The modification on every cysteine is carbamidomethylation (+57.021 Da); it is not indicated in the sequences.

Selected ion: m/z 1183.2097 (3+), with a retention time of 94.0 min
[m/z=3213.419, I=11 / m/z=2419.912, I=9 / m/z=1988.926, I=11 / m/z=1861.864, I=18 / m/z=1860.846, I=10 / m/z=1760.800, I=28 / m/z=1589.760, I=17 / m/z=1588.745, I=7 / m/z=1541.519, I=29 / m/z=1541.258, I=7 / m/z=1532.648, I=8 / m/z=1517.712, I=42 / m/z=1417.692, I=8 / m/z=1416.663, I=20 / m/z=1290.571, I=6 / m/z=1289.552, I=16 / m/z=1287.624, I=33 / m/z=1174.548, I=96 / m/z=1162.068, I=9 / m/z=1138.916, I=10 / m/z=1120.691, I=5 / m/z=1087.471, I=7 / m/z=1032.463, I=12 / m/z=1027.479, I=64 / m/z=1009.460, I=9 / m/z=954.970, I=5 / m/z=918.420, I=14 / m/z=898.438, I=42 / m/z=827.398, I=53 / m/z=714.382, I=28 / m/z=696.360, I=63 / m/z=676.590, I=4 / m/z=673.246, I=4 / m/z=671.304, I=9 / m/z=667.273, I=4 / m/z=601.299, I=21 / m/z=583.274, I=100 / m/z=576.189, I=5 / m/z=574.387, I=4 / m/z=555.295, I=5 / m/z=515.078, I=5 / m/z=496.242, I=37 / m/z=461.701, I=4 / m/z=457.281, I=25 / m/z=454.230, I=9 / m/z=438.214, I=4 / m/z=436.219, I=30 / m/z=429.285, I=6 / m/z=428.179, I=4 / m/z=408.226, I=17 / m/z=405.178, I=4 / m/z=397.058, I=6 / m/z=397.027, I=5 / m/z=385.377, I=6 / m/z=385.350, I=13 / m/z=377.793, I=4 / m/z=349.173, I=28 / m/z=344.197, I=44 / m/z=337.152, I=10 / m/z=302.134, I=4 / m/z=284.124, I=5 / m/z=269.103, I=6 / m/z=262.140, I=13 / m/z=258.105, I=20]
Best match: EQPVFISDSGDNPTAGATGDATELFEAMLSFSDK
Conf.: 0.99
Competing matches: none in contention
Modified residues: none; Monoisotopic mass: 3546.5984 Da; Error: +2.5 ppm; Bonds covered: 20 of 33; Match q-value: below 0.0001; Precursor neutral mass: 3546.607 Da; Stretches of unproven order: E1-Q2, P3-V4, S7-N12, P13-A17, G19-D20, D33-K34
Ions assigned:
258.105 b2
262.140 y2
284.124 int(ATE-18)
302.134 int(ATE)
337.152 b3-18
344.197 int(PVF)
349.173 y3
428.179 int(DNPT)
436.219 b4-18
454.230 b4
457.281 int(PVFI)
496.242 y4
583.274 y5
601.299 b5
696.360 y6
714.382 b6
827.398 y7
898.438 y8
1009.460 y9-18
1027.479 y9
1174.548 y10
1287.624 y11
1289.552 b12
1416.663 y12
1517.712 y13
1588.745 y14
1760.800 y16
1861.864 y17

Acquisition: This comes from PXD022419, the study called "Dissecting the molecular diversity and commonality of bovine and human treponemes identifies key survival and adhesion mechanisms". Conditions of this sample: organism: Treponema phagedenis; material: cell pellet. The sample was digested using trypsin. The instrument used was Q Exactive.